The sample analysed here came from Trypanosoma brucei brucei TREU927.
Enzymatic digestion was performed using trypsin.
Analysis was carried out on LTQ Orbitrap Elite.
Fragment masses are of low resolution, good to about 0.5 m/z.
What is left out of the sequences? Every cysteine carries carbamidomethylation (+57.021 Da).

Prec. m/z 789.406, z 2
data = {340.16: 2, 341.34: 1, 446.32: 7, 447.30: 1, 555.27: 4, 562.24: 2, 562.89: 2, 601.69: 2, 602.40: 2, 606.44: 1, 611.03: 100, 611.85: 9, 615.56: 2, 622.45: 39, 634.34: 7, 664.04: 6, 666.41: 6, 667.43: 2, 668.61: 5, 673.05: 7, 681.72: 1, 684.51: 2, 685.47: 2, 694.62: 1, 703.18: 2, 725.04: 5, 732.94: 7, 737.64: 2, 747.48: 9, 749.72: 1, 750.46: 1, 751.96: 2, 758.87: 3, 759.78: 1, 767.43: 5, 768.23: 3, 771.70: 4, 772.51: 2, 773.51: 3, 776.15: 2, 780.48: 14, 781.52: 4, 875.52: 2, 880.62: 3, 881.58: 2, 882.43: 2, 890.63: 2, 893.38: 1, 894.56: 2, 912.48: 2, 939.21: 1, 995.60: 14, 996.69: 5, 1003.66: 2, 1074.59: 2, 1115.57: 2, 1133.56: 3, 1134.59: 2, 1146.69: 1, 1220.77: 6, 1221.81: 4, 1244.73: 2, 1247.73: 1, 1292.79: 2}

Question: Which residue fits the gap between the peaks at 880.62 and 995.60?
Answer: The observed gap, 114.98, agrees with the residue mass of aspartate (D), 115.03.

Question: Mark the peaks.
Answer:
611.03  y11++
666.41  y6+
667.43  y6+ iso1
668.61  y12++
725.04  y13++
880.62  y8+
894.56  b8-H2O+
912.48  b8+
995.60  y9+
996.69  y9+ iso1
1220.77  y11+
1221.81  y11+ iso1

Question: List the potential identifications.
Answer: ELDPKDVDYTALAK
Certainty: very high

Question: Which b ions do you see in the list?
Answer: b8.

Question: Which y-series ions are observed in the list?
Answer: y6, y8, y9, y11, y12 and y13.